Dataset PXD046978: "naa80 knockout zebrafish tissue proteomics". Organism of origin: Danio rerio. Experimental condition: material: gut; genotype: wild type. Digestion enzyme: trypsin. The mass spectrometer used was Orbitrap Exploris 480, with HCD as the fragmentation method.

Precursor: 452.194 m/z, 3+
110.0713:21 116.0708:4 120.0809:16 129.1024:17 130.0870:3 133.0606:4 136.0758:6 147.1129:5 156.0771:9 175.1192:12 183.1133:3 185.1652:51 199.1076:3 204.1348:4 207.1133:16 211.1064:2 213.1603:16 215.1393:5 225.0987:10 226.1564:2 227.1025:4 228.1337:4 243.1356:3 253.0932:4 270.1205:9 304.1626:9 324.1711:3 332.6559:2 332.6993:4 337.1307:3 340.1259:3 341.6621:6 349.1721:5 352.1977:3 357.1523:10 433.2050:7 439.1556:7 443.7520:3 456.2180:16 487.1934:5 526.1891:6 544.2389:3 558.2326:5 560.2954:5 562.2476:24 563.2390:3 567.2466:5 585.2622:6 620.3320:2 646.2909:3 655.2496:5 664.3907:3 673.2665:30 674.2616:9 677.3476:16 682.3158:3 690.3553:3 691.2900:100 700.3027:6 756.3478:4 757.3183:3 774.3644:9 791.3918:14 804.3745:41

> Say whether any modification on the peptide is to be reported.
Modifications to report: none.

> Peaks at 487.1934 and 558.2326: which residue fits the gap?
The gap equals 71.0392 and corresponds to alanine (A), which has a residue mass of 71.0371.

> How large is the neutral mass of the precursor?
It comes to 1353.560 Da, via (m/z − 1.00728) × 3.

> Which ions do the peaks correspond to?
133.0606 [y1 +N], 270.1205 [y2 +H], 357.1523 [y3 +S], 456.2180 [y4 +V], 585.2622 [y5 +E], 682.3158 [y6 +P], 341.6621 [y6^2+], 487.1934 [b4], 558.2326 [b5 +A], 337.1307 [b6^2+ +D], 253.0932 [y2-17], 340.1259 [y3-17], 567.2466 [y5-18], 332.6559 [y6-18^2+], 655.2496 [b6-18], 207.1133 [a2], 439.1556 [HDAD internal], 110.0713 [Imm-H], 120.0809 [Imm-F]

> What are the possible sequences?
* FSHDADPEVSHN | high

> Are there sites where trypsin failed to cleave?
Zero missed sites.

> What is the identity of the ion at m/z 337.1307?
That peak, m/z 337.1307, is b6^2+: the first 6 residues (FSHDAD), charge 2+.

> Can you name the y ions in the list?
y1, y2, y3, y4, y5 and y6.

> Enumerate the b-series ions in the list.
b4, b5 and b6.